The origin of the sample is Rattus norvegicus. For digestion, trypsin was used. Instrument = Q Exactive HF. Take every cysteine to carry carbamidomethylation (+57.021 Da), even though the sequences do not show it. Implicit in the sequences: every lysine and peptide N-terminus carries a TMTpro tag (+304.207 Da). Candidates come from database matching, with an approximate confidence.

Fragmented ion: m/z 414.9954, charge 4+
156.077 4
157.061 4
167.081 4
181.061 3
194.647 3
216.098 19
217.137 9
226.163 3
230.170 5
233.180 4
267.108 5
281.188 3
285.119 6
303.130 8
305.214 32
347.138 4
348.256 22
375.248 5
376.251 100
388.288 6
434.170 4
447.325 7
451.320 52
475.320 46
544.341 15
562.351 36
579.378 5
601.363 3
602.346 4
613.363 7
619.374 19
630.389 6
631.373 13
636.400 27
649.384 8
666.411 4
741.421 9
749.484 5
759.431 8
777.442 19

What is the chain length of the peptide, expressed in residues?
10 residues in total.

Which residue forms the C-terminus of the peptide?
Lysine [K].

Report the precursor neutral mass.
Neutral mass: 1655.952 Da; formula: (m/z − 1.00728) × 4.

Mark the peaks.
216.098  int. SQ
226.163  y1^2
285.119  int. SSQ-H2O
303.130  int. SSQ
305.214  intact tag
347.138  int. SQM
348.256  a1
375.248  y4^2
376.251  b1
434.170  int. SSQM
447.325  a2
451.320  y1
475.320  b2
544.341  b3-H2O
562.351  b3
579.378  y2
619.374  y3-NH3
631.373  b4-H2O
636.400  y3
649.384  b4
749.484  y4
759.431  b5-H2O
777.442  b5

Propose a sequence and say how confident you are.
1. AVSSQMIGQK	99%

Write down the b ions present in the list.
b1, b2, b3, b4 and b5.

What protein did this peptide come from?
Succinate--CoA ligase [ADP-forming] subunit beta, mitochondrial (Sucla2, A0A8I6A1U8), residues 132 to 141 (other genes whose proteins hold it: 1).

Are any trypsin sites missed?
No missed cleavages.

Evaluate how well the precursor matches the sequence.
From the calculated m/z, 414.9954, an error of 0.0 ppm follows.